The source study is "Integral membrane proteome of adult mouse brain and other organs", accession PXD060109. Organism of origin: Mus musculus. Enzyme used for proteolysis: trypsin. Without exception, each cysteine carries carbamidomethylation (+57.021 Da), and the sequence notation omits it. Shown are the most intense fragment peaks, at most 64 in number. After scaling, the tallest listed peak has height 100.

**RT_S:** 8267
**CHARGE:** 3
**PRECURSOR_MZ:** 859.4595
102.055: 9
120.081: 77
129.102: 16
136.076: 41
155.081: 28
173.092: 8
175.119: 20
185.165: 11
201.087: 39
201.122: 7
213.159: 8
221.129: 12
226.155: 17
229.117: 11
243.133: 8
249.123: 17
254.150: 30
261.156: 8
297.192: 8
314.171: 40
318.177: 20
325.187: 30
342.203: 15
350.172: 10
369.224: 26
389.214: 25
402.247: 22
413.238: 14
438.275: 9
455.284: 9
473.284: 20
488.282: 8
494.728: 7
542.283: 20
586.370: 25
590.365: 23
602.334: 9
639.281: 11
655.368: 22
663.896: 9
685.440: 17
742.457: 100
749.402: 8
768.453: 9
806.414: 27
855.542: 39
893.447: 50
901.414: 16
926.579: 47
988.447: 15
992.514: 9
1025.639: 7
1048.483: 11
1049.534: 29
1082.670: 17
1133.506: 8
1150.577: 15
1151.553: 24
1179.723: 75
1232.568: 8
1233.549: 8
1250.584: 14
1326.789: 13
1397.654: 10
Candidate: TFTPGQGNNAYVFPGVALGVIAGGIR
Certainty: 0.99
Formula: C118H182N32O33 | Monoisotopic mass: 2575.3547 Da | Precursor mass error: +0.8 ppm | Share of listed intensity explained: 59% | Order taken from the database: T1-F2, P4-A10, Y11-V12, G23-I25
Assignments: 175.119 y1 | 402.247 y4 | 473.284 y5 | 586.370 y6 | 685.440 y7 | 742.457 y8 | 855.542 y9 | 926.579 y10 | 1025.639 y11 | 1082.670 y12 | 1179.723 y13 | 590.365 y13++ | 1326.789 y14 | 663.896 y14++ | 249.123 b2 | 350.172 b3 | 988.447 b10 | 1250.584 b12 | 1397.654 b13 | 455.284 y10-NH3++ | 1133.506 b11-H2O | 1232.568 b12-H2O | 1233.549 b12-NH3 | 221.129 a2 | 155.081 int(PG) | 185.165 int(VI-CO) | 213.159 int(VI) | 254.150 int(PGV) | 325.187 int(PGVA) | 438.275 int(PGVAL) | 120.081 imm. F | 136.076 imm. Y